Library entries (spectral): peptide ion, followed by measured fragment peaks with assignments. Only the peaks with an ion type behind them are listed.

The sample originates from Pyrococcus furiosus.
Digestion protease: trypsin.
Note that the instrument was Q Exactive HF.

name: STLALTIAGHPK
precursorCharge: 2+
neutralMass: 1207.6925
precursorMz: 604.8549
mass_to_charge: [110.071, 129.102, 185.128, 189.085, 244.166, 284.160, 302.171, 373.211, 509.281, 622.370, 723.411, 836.486, 907.522]
ab: [30, 21, 34, 18, 48, 100, 37, 24, 29, 23, 94, 23, 28]
ann: ["imm. H", "y(1)-H2O", "int LA", "b(2)", "y(2)", "b(3)-H2O", "b(3)", "b(4)", "y(5)", "y(6)", "y(7)", "y(8)", "y(9)"]
Assignment confidence: firm

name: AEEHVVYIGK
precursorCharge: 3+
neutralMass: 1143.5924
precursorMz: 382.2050
mass_to_charge: [110.072, 129.102, 130.086, 136.076, 147.113, 173.092, 187.107, 204.135, 249.100, 267.108, 317.220, 408.241, 467.190, 480.282, 579.353]
ab: [84, 77, 24, 68, 33, 45, 15, 100, 20, 16, 24, 25, 19, 17, 19]
ann: ["imm. H", "y(1)-H2O", "y(1)-NH3", "imm. Y", "y(1)", "a(2)", "y(2)-NH3", "y(2)", "int EH-H2O", "int EH", "y(3)", "y(7)^2", "b(4)", "y(4)", "y(5)"]
Assignment confidence: firm

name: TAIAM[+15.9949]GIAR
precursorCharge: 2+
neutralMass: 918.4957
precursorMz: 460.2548
mass_to_charge: [173.092, 175.119, 229.131, 246.156, 317.671, 416.260, 499.297, 563.296, 570.336, 634.334, 683.417, 747.417]
ab: [79, 10, 9, 7, 5, 30, 31, 24, 100, 65, 48, 18]
ann: ["b(2)", "y(1)", "y(2)-NH3", "y(2)", "y(6)^2", "y(4)", "y(5)-CH4SO", "y(5)", "y(6)-CH4SO", "y(6)", "y(7)-CH4SO", "y(7)"]
Assignment confidence: firm

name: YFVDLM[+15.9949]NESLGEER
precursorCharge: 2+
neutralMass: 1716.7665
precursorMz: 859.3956
mass_to_charge: [120.082, 136.076, 175.120, 247.146, 283.145, 304.162, 311.140, 490.229, 603.318, 690.342, 819.383, 933.425, 1193.570, 1308.576, 1407.667]
ab: [28, 68, 11, 4, 100, 20, 60, 10, 6, 32, 7, 24, 7, 9, 6]
ann: ["imm. F", "imm. Y", "y(1)", "int FV", "a(2)", "y(2)", "b(2)", "y(4)", "y(5)", "y(6)", "y(7)", "y(8)", "y(10)", "y(11)", "y(12)"]
Assignment confidence: firm

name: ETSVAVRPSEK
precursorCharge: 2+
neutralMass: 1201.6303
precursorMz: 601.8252
mass_to_charge: [129.102, 130.086, 147.112, 185.093, 203.104, 213.087, 231.098, 300.120, 318.127, 399.188, 486.778, 616.338, 715.407, 786.444, 885.514, 972.545]
ab: [8, 6, 9, 15, 11, 24, 4, 37, 10, 9, 10, 21, 29, 100, 11, 29]
ann: ["y(1)-H2O", "y(1)-NH3", "y(1)", "int PS", "a(2)", "b(2)-H2O", "b(2)", "b(3)-H2O", "b(3)", "b(4)-H2O", "y(9)^2", "y(5)", "y(6)", "y(7)", "y(8)", "y(9)"]
Assignment confidence: firm

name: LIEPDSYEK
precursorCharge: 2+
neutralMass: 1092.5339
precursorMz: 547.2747
mass_to_charge: [129.102, 130.087, 136.074, 147.113, 199.180, 227.176, 258.146, 276.157, 293.112, 300.117, 439.222, 526.252, 641.276, 738.325, 849.361, 867.372]
ab: [22, 3, 29, 13, 100, 25, 6, 4, 5, 5, 4, 20, 4, 39, 18, 12]
ann: ["y(1)-H2O", "y(1)-NH3", "imm. Y", "y(1)", "a(2)", "b(2)", "y(2)-H2O", "y(2)", "int YE", "int PDS", "y(3)", "y(4)", "y(5)", "y(6)", "y(7)-H2O", "y(7)"]
Assignment confidence: firm